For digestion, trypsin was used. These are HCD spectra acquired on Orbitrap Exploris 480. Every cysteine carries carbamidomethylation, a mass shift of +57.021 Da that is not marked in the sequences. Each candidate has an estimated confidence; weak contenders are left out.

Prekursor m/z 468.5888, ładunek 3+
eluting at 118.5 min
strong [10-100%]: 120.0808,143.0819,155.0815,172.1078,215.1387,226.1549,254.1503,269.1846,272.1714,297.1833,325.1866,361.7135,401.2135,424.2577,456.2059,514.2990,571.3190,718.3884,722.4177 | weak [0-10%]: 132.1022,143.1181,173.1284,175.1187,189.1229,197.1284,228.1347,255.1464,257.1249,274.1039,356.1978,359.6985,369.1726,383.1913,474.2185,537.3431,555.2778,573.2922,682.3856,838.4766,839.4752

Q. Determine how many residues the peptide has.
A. The peptide has 13 residues.

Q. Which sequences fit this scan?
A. VSLSDAIFGLEPR
Confidence: 99%
Competing matches: -

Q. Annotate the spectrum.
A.
y_1 175.1187
y_2 272.1714
y_3 401.2135
y_4 514.2990
y_5 571.3190
y_6 718.3884
y_6²⁺ 359.6985
b_6 573.2922
y_2-NH3 255.1464
b_6-H2O 555.2778
internal SDA 274.1039
imm(F) 120.0808

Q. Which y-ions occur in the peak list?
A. y1, y2, y3, y4, y5 and y6.